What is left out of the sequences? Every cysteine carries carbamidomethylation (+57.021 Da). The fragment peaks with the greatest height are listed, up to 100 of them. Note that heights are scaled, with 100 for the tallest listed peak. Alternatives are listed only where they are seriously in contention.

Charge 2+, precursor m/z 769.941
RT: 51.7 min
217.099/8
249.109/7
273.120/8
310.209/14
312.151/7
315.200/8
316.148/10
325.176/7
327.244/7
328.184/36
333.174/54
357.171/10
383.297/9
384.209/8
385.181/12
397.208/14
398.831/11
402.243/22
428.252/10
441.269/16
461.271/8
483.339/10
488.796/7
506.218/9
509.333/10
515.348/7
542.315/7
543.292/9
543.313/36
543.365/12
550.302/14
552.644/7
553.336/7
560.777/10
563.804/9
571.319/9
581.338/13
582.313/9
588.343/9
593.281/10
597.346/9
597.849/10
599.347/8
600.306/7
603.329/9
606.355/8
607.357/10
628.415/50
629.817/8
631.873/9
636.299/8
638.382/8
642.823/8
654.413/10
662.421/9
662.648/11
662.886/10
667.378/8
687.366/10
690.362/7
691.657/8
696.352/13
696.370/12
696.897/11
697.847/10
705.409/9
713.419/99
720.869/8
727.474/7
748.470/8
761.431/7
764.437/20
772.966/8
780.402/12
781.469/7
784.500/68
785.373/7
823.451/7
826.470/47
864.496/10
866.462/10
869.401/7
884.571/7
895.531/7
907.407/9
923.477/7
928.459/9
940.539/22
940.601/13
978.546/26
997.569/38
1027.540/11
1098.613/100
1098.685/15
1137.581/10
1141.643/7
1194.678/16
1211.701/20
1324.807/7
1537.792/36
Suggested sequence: DVLLTGNLGLPIGEK, 0.99
Elemental formula: C69H119N17O22 | Monoisotopic mass: 1537.8716 Da | Intensity explained: 45% | From protein: TonB-dependent outer membrane receptor (CCNA_01149, A0A0H3C8R7) | Protein positions: 208-222
Fragment matches: 333.17 is y3 | 543.31 is y5 | 713.42 is y7 | 940.54 is y9 | 997.57 is y10 | 1098.61 is y11 | 1211.70 is y12 | 606.36 is y12++ | 1324.81 is y13 | 662.89 is y13++ | 328.18 is b3 | 441.27 is b4 | 542.32 is b5 | 599.35 is b6 | 826.47 is b8 | 316.15 is y3-NH3 | 428.25 is y4-H2O | 638.38 is y6-H2O | 1194.68 is y12-NH3 | 597.35 is y12-H2O++ | 597.85 is y12-NH3++ | 581.34 is b6-H2O | 696.35 is b7-NH3 | 866.46 is b9-NH3 | 978.55 is b10-H2O | 761.43 is prec-NH3++ | 273.12 is int(TGN) | 397.21 is int(PIGE)

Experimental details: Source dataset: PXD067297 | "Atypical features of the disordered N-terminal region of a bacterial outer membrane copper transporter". The biological material was derived from Caulobacter vibrioides NA1000. Sample details: strain: NA1000; medium: PYE. Digestion of the proteins employed trypsin. Note that the instrument was timsTOF Pro.